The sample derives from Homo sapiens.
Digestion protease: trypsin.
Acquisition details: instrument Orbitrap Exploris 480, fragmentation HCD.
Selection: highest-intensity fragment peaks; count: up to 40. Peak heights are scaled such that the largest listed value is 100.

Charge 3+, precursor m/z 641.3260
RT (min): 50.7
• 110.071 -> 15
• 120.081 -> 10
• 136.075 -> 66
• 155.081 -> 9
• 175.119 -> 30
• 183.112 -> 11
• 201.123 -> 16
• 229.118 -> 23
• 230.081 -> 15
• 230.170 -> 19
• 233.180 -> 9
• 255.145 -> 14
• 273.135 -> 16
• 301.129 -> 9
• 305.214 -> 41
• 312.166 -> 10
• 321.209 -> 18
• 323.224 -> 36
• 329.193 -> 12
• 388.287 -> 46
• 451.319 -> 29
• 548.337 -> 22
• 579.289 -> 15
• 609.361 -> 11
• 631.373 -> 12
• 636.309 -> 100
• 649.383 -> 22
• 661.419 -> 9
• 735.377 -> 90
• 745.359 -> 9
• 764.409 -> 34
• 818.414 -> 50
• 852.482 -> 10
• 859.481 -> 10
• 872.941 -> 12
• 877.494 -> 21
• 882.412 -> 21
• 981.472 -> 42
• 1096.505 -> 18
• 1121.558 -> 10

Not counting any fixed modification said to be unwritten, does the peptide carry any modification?
Yes. Modification list: a TMTpro tag on K3 and oxidation on M7.

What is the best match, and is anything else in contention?
#1 IDK(+304.21)TDYM(+15.99)VGSYGPR (secure, 99%)

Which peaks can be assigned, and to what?
175.119 [y1]; 329.193 [y3]; 579.289 [y5]; 636.309 [y6]; 735.377 [y7]; 882.412 [y8]; 229.118 [b2]; 661.419 [b3]; 877.494 [b5]; 255.145 [y2-NH3]; 312.166 [y3-NH3]; 818.414 [y8-CH4SO]; 981.472 [y9-CH4SO]; 1096.505 [y10-CH4SO]; 859.481 [b5-H2O]; 201.123 [a2]; 155.081 [internal-GP]; 548.337 [internal-DK(+304.21)]; 631.373 [internal-DK(+304.21)T-H2O]; 649.383 [internal-DK(+304.21)T]; 764.409 [internal-DK(+304.21)TD]; 136.075 [imm(Y)]; 305.214 [cleaved tag]

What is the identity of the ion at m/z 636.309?
Peak at m/z 636.309, assigned y6: the last 6 residues (GSYGPR), charge 1+.

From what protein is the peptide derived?
Rho GDP-dissociation inhibitor 1 (ARHGDIA, P52565), residues 139 to 152.

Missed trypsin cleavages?
1, after K3.

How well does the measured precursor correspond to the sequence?
Calculation gives m/z 641.3265, hence an error of -0.7 ppm.